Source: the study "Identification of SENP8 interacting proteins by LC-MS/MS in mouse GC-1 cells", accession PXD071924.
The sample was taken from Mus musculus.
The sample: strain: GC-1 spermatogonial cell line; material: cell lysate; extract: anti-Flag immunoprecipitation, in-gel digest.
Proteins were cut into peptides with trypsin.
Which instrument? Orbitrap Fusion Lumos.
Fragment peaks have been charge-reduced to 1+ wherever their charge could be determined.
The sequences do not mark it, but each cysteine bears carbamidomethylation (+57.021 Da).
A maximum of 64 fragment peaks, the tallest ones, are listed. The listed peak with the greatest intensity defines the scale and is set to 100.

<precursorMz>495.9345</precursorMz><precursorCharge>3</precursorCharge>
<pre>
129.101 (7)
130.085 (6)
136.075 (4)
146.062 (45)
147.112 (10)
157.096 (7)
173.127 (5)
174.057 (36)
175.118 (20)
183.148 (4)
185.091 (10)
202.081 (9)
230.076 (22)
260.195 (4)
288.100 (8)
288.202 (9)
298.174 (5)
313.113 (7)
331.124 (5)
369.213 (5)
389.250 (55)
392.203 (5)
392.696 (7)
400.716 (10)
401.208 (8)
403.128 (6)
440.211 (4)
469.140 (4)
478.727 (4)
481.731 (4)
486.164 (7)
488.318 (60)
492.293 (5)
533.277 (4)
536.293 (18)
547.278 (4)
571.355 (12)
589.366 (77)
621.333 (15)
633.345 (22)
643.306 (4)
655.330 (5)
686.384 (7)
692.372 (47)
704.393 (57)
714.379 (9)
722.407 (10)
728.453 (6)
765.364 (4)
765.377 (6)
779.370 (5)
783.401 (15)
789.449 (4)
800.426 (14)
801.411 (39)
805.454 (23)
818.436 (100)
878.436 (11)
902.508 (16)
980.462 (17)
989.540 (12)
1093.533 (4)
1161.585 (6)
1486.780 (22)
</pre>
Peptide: HRLEPMDTIFVK
P(correct): 0.99
Modified residues: none
Elemental formula: C67H108N18O18S
Monoisotopic mass: 1484.7810 Da
Mass error: +0.5 ppm
Share of listed intensity explained: 24%
Bonds covered: 7 of 11
Order taken from the database: H1-E4, F10-V11
Explained peaks:
- y(5)-H2O, 589.366
- y(6)-H2O, 704.393
- b(5), 633.345
- b(4), 536.293
- b(8), 980.462
- y(1), 147.112
- y(6), 722.407
- y(1)-H2O, 129.101
- y(1)-NH3, 130.085
- b(9)^2, 547.278
- b(8)-H2O^2, 481.731
- b(9), 1093.533
- b(7)^2, 440.211